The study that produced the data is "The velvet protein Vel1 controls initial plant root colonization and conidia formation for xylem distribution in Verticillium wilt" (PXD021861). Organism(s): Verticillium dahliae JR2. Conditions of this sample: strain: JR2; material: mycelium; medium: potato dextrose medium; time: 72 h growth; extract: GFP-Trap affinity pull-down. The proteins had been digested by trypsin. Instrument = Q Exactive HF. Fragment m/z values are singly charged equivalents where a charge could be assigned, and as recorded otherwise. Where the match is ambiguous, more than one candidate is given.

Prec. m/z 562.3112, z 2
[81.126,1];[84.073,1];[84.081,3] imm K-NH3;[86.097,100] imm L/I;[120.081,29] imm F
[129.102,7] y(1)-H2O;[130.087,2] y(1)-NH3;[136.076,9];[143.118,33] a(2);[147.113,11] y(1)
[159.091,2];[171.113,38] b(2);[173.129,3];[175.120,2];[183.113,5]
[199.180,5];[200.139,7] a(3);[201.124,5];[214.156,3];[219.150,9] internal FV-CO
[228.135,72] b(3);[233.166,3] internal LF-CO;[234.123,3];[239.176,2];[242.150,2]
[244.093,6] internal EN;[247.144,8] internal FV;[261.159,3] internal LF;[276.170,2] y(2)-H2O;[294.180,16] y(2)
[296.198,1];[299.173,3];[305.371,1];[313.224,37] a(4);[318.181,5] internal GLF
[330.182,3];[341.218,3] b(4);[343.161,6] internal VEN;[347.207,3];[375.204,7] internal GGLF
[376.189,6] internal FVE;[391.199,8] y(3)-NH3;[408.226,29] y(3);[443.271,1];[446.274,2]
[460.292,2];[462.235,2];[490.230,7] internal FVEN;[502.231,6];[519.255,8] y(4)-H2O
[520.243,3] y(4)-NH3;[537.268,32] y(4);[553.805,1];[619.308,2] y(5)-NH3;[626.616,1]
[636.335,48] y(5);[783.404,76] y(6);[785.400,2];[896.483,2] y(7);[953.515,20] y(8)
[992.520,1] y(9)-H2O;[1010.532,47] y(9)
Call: LGGLFVENFK
ID confidence: 99%
Molecular formula: C54H82N12O14
Theoretical neutral mass: 1122.6073 Da
Mass error: +0.4 ppm
Order taken from the database: none